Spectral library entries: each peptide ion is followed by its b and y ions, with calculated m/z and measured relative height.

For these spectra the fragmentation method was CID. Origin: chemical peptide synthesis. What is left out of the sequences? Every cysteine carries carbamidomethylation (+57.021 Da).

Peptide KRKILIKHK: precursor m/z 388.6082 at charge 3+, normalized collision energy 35
[147.113,11] = y1
[206.637,3] = y3++
[207.153,3] = b3++
[284.172,16] = y2
[285.203,4] = b2
[320.237,10] = b5++
[413.298,9] = b3
[440.826,65] = b7++
[509.356,88] = b8++
[518.361,100] = y8++
[525.351,11] = y4
[526.382,10] = b4
[638.435,3] = y5
[751.519,3] = y6
[752.550,1] = b6
[880.645,6] = b7

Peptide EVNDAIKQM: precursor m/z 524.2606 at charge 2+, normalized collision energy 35
[150.058,2] = y1
[229.118,5] = b2
[260.152,15] = y4++
[278.117,18] = y2
[343.161,2] = b3
[353.184,1] = y6++
[406.212,100] = y3
[410.205,4] = y7++
[449.735,10] = b8++
[458.188,4] = b4
[459.739,3] = y8++
[519.296,1] = y4
[529.225,2] = b5
[590.333,9] = y5
[642.309,26] = b6
[705.360,7] = y6
[770.404,9] = b7
[819.403,17] = y7
[898.463,16] = b8
[918.471,1] = y8

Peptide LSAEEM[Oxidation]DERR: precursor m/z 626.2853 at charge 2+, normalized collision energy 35
[175.119,1] = y1
[201.123,5] = b2
[272.160,4] = b3
[331.220,93] = y2
[361.666,15] = y5++
[401.203,11] = b4
[426.187,37] = y6++
[460.263,100] = y3
[490.709,4] = y7++
[526.227,22] = y8++
[530.246,17] = b5
[539.229,2] = b9++
[569.743,6] = y9++
[575.290,10] = y4
[677.281,4] = b6
[722.325,9] = y5
[792.308,49] = b7
[851.368,4] = y6
[921.351,33] = b8
[980.410,2] = y7
[1051.447,2] = y8
[1077.452,29] = b9
[1138.479,1] = y9

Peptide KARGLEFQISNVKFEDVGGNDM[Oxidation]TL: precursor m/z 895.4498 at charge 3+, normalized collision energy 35
[328.198,2] = b6++
[356.240,2] = b3
[380.185,4] = y3
[413.262,3] = b4
[495.212,2] = y4
[522.303,11] = b9++
[526.346,5] = b5
[609.255,7] = y5
[622.841,9] = b11++
[655.389,10] = b6
[666.276,11] = y6
[671.303,5] = y12++
[672.375,32] = b12++
[720.837,8] = y13++
[723.298,28] = y7
[736.423,29] = b13++
[777.859,21] = y14++
[802.457,15] = b7
[809.957,26] = b14++
[821.375,30] = y15++
[822.366,31] = y8
[874.478,93] = b15++
[930.516,6] = b8
[931.992,22] = b16++
[937.393,10] = y9
[981.526,100] = b17++
[1010.037,10] = b18++
[1015.480,6] = y18++
[1038.547,10] = b19++
[1043.600,7] = b9
[1066.436,5] = y10
[1095.569,23] = b20++
[1130.632,3] = b10
[1136.544,4] = y20++
[1153.082,35] = b21++
[1165.054,4] = y21++
[1213.504,19] = y11
[1226.600,20] = b22++
[1243.105,1] = y22++
[1244.675,4] = b11
[1278.624,20] = y23++
[1341.599,6] = y12
[1343.743,6] = b12
[1440.667,2] = y13
[1471.838,1] = b13
[1554.710,1] = y14
[1618.906,1] = b14
[1641.742,1] = y15
[1754.827,1] = y16
[1862.976,1] = b16

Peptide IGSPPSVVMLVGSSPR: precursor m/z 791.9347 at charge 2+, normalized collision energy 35
[258.145,1] = b3
[272.172,1] = y2
[355.198,1] = b4
[359.204,3] = y3
[446.236,3] = y4
[452.250,1] = b5
[473.263,1] = y9++
[503.257,15] = y5
[522.797,1] = y10++
[539.282,1] = b6
[566.313,1] = y11++
[602.326,7] = y6
[614.840,1] = y12++
[638.351,5] = b7
[663.366,100] = y13++
[706.882,8] = y14++
[715.410,5] = y7
[735.393,2] = y15++
[737.419,3] = b8
[846.450,8] = y8
[868.460,2] = b9
[945.519,15] = y9
[981.544,3] = b10
[1044.587,3] = y10
[1080.612,6] = b11
[1131.619,2] = y11
[1137.634,1] = b12
[1224.666,1] = b13
[1228.672,8] = y12
[1311.698,1] = b14
[1325.725,2] = y13
[1408.750,1] = b15
[1412.757,1] = y14
[1469.778,1] = y15

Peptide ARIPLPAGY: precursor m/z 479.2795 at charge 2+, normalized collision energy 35
[182.081,12] = y1
[219.645,1] = b4++
[228.146,2] = b2
[239.103,21] = y2
[276.187,1] = b5++
[310.140,1] = y3
[324.713,4] = b6++
[341.230,13] = b3
[360.232,5] = b7++
[388.742,24] = b8++
[407.193,89] = y4
[438.282,1] = b4
[443.761,1] = y8++
[520.277,1] = y5
[551.366,100] = b5
[617.329,13] = y6
[648.419,1] = b6
[719.456,36] = b7
[730.413,3] = y7
[776.478,26] = b8
[886.515,1] = y8

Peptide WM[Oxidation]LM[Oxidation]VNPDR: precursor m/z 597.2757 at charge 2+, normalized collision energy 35
[175.119,3] = y1
[251.124,1] = y4++
[290.146,2] = y2
[334.122,28] = b2
[374.176,1] = y6++
[387.199,34] = y3
[430.718,4] = y7++
[447.206,11] = b3
[501.242,32] = y4
[504.236,4] = y8++
[600.310,1] = y5
[693.310,15] = b5
[747.345,23] = y6
[807.353,20] = b6
[860.429,100] = y7
[904.406,1] = b7
[1007.465,6] = y8
[1019.432,6] = b8

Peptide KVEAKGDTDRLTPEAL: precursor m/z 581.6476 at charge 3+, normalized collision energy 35
[203.139,3] = y2
[228.171,1] = b2
[307.187,1] = b6++
[332.182,1] = y3
[357.213,1] = b3
[364.701,2] = b7++
[400.237,2] = y7++
[415.224,1] = b8++
[428.250,1] = b4
[429.234,15] = y4
[457.751,2] = y8++
[472.738,3] = b9++
[508.275,6] = y9++
[530.282,3] = y5
[550.788,9] = b10++
[556.345,6] = b5
[565.788,1] = y10++
[607.330,4] = b11++
[613.367,1] = b6
[643.366,2] = y6
[657.854,44] = b12++
[658.346,44] = y12++
[693.865,1] = y13++
[728.394,2] = b7
[758.386,5] = y14++
[770.902,57] = b14++
[799.467,4] = y7
[806.420,100] = b15++
[807.920,29] = y15++
[829.441,1] = b8
[914.494,1] = y8
[944.468,1] = b9
[1015.542,2] = y9
[1130.569,1] = y10
[1187.590,1] = y11
[1213.654,1] = b11
[1314.701,1] = b12
[1315.685,1] = y12

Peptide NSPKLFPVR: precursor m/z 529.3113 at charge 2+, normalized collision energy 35
[175.119,5] = y1
[202.082,3] = b2
[259.658,1] = y4++
[274.187,1] = y2
[299.135,1] = b3
[316.200,1] = y5++
[371.240,12] = y3
[380.247,3] = y6++
[427.230,2] = b4
[428.774,100] = y7++
[442.255,1] = b8++
[472.290,17] = y8++
[518.309,25] = y4
[540.314,4] = b5
[631.393,31] = y5
[687.382,4] = b6
[759.488,6] = y6
[784.435,1] = b7
[856.540,20] = y7
[883.504,4] = b8
[943.572,1] = y8

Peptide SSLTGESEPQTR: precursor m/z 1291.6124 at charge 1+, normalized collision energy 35
[446.225,1] = b5
[501.278,100] = y4
[575.267,1] = b6
[630.321,4] = y5
[662.299,1] = b7
[717.353,52] = y6
[791.342,3] = b8
[846.395,4] = y7
[903.417,11] = y8
[1004.464,7] = y9
[1016.453,1] = b10
[1117.501,14] = b11
[1117.548,14] = y10
[1204.580,4] = y11